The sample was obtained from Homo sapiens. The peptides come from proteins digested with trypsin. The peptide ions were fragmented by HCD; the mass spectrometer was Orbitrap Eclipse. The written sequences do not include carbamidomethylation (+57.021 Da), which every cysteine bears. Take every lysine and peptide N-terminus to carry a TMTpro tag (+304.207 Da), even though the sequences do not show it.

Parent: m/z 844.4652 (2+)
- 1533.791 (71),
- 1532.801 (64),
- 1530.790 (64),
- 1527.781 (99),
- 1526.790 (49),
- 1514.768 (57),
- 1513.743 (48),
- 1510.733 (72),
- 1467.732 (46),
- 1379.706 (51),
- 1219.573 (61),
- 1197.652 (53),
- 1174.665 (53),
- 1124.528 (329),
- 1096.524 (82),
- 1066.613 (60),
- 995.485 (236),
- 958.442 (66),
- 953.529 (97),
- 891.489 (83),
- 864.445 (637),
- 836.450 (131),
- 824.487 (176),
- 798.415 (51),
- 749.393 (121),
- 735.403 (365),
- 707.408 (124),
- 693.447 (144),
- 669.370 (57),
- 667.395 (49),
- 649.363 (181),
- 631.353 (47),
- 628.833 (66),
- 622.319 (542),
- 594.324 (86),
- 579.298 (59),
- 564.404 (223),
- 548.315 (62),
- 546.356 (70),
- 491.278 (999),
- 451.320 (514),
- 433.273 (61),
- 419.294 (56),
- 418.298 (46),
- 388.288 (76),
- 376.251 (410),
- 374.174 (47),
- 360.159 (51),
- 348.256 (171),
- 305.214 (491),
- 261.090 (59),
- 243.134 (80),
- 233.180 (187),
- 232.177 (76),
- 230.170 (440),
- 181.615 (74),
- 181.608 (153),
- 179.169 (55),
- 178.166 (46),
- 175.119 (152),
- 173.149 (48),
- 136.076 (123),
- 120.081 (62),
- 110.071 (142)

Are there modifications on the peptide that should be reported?
Negative.

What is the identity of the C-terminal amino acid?
That is lysine (K).

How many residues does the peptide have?
It has 9 residues.

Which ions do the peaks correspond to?
451.320 (y1 +K), 564.404 (y2 +L), 693.447 (y3 +E), 824.487 (y4 +M), 953.529 (y5 +E), 1066.613 (y6 +L), 1197.652 (y7 +M), 376.251 (b1 +A), 491.278 (b2 +D), 622.319 (b3 +M), 735.403 (b4 +L), 864.445 (b5 +E), 995.485 (b6 +M), 1124.528 (b7 +E), 348.256 (a1), 594.324 (a3), 707.408 (a4), 836.450 (a5), 243.134 (internal LE), 261.090 (internal EM), 360.159 (internal DML), 374.174 (internal MLE), 305.214 (tag ion)

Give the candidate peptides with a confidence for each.
ADMLEMELK
Chance of being right: 99%
Also possible: none

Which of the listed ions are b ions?
b1, b2, b3, b4, b5, b6 and b7.

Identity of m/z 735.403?
At m/z 735.403 the ion is b4, which denotes the first 4 residues (ADML), charge 1+.

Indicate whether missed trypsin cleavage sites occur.
No missed sites.

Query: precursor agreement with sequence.
The error is -1.4 ppm, given a calculated m/z of 844.4664.